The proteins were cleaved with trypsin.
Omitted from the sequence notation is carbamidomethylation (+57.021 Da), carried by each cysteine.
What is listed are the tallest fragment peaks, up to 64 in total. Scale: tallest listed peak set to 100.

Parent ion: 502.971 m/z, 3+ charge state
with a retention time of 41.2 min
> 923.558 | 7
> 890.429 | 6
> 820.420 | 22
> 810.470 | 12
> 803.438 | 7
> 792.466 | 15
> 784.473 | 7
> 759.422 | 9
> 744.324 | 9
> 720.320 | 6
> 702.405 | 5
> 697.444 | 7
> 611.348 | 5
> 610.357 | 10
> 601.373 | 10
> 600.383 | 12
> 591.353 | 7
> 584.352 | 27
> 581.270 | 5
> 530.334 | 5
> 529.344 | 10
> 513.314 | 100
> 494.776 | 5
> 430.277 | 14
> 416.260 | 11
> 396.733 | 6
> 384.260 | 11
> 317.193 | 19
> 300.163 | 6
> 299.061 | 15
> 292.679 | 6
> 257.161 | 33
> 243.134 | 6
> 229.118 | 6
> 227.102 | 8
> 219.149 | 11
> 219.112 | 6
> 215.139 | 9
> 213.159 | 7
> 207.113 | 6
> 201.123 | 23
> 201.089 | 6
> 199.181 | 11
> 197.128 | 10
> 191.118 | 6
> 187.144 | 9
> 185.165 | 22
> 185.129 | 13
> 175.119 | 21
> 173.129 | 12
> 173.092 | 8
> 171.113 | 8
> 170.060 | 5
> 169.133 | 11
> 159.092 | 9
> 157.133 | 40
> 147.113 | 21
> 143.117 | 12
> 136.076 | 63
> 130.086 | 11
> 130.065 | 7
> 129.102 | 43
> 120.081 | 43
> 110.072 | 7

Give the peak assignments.
175.119 [y1+ +R], 317.193 [y3+ +AA], 416.260 [y4+ +V], 513.314 [y5+ +P], 257.161 [y5++], 584.352 [y6+ +A], 292.679 [y6++], 697.444 [y7+ +L], 784.473 [y8+ +S], 384.260 [b4+], 610.357 [b6+ +PE], 810.470 [b8+ +LS], 923.558 [b9+ +L], 300.163 [y3-NH3+], 792.466 [b8-H2O+], 396.733 [b8-H2O++]

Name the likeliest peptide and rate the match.
GKVVPELSLAPVAAR
Estimated probability: 0.99

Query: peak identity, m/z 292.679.
The peak at m/z 292.679 belongs to y6++, i.e. the last 6 residues (APVAAR), charge 2+.

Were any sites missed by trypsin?
1, C-terminal to K2.

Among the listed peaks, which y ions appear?
y1, y3, y4, y5, y6, y7 and y8.

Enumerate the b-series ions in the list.
b4, b6, b8 and b9.